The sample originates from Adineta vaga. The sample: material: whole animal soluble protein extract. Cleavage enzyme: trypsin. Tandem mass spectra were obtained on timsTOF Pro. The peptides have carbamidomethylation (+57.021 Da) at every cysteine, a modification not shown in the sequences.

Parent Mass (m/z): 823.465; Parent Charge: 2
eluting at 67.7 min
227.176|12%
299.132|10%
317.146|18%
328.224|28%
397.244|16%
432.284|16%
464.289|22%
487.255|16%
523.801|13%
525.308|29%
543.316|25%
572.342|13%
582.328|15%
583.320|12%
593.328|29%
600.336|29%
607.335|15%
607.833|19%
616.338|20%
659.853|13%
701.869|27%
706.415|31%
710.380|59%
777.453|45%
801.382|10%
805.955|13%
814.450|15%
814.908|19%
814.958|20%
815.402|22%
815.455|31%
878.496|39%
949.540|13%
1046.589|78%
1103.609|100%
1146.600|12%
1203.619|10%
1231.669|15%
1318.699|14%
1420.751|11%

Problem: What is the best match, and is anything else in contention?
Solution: LITSQGPATAIEFGLK
ID confidence: confident, 99%

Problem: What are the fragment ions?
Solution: 464.289 = y4, 593.328 = y5, 706.415 = y6, 777.453 = y7, 878.496 = y8, 949.540 = y9, 1046.589 = y10, 523.801 = y10++, 1103.609 = y11, 1231.669 = y12, 616.338 = y12++, 1318.699 = y13, 659.853 = y13++, 710.380 = y14++, 227.176 = b2, 328.224 = b3, 543.316 = b5, 600.336 = b6, 607.335 = y12-H2O++, 607.833 = y12-NH3++, 701.869 = y14-NH3++, 397.244 = b4-H2O, 525.308 = b5-H2O, 582.328 = b6-H2O, 572.342 = a6, 814.450 = prec-H2O++, 814.958 = prec-NH3++, 317.146 = TSQ internal, 815.455 = prec-NH3++ isotope

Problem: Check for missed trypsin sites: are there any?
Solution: The peptide contains none.

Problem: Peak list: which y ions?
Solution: y4, y5, y6, y7, y8, y9, y10, y11, y12, y13 and y14.

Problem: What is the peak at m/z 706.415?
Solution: m/z 706.415 is due to y6, that is, the last 6 residues (IEFGLK), charge 1+.